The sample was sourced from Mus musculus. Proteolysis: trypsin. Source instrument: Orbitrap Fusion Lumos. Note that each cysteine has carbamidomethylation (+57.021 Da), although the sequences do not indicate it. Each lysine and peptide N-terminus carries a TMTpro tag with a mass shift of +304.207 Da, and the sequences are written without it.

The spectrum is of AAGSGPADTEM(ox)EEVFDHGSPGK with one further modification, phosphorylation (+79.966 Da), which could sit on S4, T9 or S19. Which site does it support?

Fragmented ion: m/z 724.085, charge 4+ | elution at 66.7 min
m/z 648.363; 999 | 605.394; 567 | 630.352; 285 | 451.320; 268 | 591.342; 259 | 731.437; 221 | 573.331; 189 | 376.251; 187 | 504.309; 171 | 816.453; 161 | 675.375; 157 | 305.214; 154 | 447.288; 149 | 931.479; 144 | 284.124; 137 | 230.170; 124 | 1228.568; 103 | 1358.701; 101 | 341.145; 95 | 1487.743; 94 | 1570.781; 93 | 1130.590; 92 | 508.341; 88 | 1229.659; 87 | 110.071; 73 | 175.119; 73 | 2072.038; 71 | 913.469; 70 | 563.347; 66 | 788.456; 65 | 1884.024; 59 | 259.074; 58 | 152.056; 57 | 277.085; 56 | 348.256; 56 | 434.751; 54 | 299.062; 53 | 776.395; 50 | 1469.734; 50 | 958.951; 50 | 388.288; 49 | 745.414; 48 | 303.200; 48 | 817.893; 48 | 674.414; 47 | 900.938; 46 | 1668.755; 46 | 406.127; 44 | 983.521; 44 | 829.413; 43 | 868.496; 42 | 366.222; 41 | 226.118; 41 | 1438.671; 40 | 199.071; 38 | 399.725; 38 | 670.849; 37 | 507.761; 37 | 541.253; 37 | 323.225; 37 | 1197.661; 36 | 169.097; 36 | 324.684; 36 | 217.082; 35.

The site is S19, and the peptide is written AAGSGPADTEM(ox)EEVFDHGS(ph)PGK. Ion(s) y7(2+) at 541.253, y5 at 829.413 and y8 at 1228.568: match for S19, no match for T9. The evidence from b4 at 591.342, b5 at 648.363 and b7 at 816.453 fits S19 and not S4.

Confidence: 99%
Fragment assignments: {"H immonium": 110.071, "internal PA": 169.097, "internal DT-18": 199.071, "internal DT": 217.082, "internal GPA": 226.118, "internal EM(ox)-18": 259.074, "internal EM(ox)": 277.085, "internal PAD": 284.124, "y3(2+)": 303.200, "tag ion": 305.214, "internal GPAD": 341.145, "a1": 348.256, "y5-98(2+)": 366.222, "b1": 376.251, "internal EM(ox)E": 406.127, "y6-98(2+)": 434.751, "b2": 447.288, "y1": 451.320, "b3": 504.309, "y2": 508.341, "y7(2+)": 541.253, "a4": 563.347, "b4-18": 573.331, "b4": 591.342, "y3": 605.394, "b5-18": 630.352, "b5": 648.363, "y4-98": 674.414, "y5-98": 731.437, "b6": 745.414, "a7": 788.456, "b7": 816.453, "y12-98(2+)": 817.893, "y5": 829.413, "y6-98": 868.496, "b8-18": 913.469, "b8": 931.479, "y7-98": 983.521, "y8-98": 1130.590, "y8": 1228.568, "y9-98": 1229.659, "y10-98": 1358.701, "y10-18": 1438.671, "y11-98": 1487.743, "y12-64": 1668.755}